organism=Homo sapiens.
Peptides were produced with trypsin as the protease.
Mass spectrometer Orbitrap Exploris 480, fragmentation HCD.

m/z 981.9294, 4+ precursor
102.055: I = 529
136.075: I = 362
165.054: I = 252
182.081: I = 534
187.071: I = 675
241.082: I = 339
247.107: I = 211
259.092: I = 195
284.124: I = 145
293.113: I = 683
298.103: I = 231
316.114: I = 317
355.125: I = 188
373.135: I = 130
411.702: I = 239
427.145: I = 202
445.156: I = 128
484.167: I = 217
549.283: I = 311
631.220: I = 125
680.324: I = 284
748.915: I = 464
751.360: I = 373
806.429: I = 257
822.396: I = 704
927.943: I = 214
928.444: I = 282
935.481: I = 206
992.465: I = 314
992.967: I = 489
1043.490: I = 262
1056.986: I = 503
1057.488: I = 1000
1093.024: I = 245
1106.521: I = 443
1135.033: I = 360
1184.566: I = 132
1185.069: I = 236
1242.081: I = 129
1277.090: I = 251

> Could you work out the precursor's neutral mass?
First m/z − 1.00728, then × 4: 3923.688 Da.

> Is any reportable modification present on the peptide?
The answer is yes: a TMTpro tag on the N-terminus, a TMTpro tag on K8 and phosphorylation on Y10.

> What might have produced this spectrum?
(tmtpro)-EDMAALEK(tmtpro)DY(ph)EEVGVDSVEGEGEEEGEEY
Conf.: 0.99
Not ruled out: none

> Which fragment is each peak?
102.06 -> Imm-E, 136.08 -> Imm-Y, 182.08 -> y1, 187.07 -> internal EG, 241.08 -> internal EE-H2O, 259.09 -> internal EE, 293.11 -> y2-H2O, 298.10 -> internal EGE-H2O, 316.11 -> internal EGE, 373.14 -> internal EGEG, 445.16 -> internal EGEE, 549.28 -> b2, 680.32 -> b3, 748.92 -> b8(2+), 751.36 -> b4, 806.43 -> b9(2+), 822.40 -> b5, 927.94 -> b10(2+), 928.44 -> b10(2+) isotope, 935.48 -> b6, 992.47 -> b11(2+), 992.97 -> b11(2+) isotope, 1056.99 -> b12(2+), 1057.49 -> b12(2+) isotope, 1106.52 -> b13(2+), 1135.03 -> b14(2+), 1184.57 -> b15(2+), 1185.07 -> b15(2+) isotope, 1242.08 -> b16(2+), 1277.09 -> b17-NH3(2+)